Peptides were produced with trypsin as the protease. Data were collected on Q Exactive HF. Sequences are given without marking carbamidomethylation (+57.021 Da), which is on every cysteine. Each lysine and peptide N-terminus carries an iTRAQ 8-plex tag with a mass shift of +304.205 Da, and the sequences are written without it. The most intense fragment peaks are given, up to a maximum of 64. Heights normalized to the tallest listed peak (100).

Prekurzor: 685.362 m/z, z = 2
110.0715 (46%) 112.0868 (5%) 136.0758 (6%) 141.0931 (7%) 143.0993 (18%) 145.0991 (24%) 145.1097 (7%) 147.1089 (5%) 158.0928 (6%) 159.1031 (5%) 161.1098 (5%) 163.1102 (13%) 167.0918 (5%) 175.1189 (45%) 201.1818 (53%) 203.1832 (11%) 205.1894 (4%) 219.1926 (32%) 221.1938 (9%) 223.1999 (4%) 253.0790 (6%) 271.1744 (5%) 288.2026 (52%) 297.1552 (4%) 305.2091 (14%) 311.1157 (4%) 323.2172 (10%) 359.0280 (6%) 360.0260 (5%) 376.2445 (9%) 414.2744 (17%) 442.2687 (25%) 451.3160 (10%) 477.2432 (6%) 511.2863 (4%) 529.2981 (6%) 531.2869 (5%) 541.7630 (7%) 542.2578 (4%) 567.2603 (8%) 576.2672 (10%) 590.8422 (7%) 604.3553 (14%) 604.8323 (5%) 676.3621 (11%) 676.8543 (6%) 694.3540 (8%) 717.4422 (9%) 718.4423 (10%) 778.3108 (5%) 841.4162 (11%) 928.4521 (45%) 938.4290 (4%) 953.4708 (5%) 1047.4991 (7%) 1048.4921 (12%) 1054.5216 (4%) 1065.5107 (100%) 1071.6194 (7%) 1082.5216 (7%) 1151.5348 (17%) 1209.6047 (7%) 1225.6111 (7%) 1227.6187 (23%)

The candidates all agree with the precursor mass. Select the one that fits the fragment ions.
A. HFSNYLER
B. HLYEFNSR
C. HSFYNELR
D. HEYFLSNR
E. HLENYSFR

HSFYNELR (C). Looking at matched b and y ions, we get 7 for A, 3 for B, 13 for C, 3 for D and 3 for E.

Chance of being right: 0.99
Labelled peaks: 175.1189 is y1 +R, 288.2026 is y2 +L, 531.2869 is y4 +NE, 694.3540 is y5 +Y, 841.4162 is y6 +F, 928.4521 is y7 +S, 442.2687 is b1 +H, 529.2981 is b2 +S, 676.3621 is b3 +F, 953.4708 is b5 +YN, 477.2432 is b5(2+), 1082.5216 is b6 +E, 541.7630 is b6(2+), 158.0928 is y1-NH3, 271.1744 is y2-NH3, 511.2863 is b2-H2O, 1065.5107 is b6-NH3, 414.2744 is a1, 1054.5216 is a6, 676.8543 is parent-NH3(2+), 110.0715 is Imm-H, 112.0868 is Imm-R-NH3, 136.0758 is Imm-Y